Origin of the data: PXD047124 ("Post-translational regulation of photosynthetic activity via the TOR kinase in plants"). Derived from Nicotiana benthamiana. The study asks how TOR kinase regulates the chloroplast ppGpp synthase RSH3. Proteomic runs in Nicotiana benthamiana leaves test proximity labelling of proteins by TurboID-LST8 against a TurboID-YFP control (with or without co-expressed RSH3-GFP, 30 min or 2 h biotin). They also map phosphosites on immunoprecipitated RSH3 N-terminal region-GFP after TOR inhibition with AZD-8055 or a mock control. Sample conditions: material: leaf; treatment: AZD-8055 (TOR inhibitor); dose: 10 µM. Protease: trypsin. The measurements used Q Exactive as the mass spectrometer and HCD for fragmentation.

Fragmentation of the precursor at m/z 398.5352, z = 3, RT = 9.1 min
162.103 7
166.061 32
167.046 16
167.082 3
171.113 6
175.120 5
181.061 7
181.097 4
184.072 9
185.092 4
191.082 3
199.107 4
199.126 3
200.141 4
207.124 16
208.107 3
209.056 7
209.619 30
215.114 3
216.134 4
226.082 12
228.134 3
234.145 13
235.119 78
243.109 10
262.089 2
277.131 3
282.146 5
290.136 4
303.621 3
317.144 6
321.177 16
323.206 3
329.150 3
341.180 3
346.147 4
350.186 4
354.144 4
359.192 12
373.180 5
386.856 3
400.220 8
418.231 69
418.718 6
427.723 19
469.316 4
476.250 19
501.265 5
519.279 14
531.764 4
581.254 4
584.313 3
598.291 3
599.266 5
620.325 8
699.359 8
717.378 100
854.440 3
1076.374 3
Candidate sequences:
1) NQPHPTTPSSK - 99%
Elemental formula: C50H80N16O18
Explained intensity: 74%
Bond coverage: 8 of 10
Protein: 14 kDa proline-rich protein DC2.15-like (LOC104247326, A0A1U7YI39)
Protein positions: 36-46
Observed mass: 1192.584 Da
Order not fixed by the main ion series: N1-Q2, S10-K11
Annotation:
  717.378 y7
  235.119 int. PH
  418.231 y4
  209.619 y4^2
  427.723 y8^2
  476.250 y9^2
  207.124 int. PH-CO
  321.177 y3
  519.279 y5
  234.145 y2
  226.082 b2-NH3
  359.192 y7^2
  243.109 b2
  699.359 y7-H2O
  400.220 y4-H2O
  620.325 y6
  171.113 int. PT-CO
  418.718 y8-H2O^2
  501.265 y5-H2O
  185.092 int. PS
  531.764 y10-NH3^2
  216.134 y2-H2O
  350.186 y7-H2O^2
  199.107 int. PT
  181.097 int. PT-H2O
  167.082 int. PS-H2O
  215.114 a2
  854.440 y8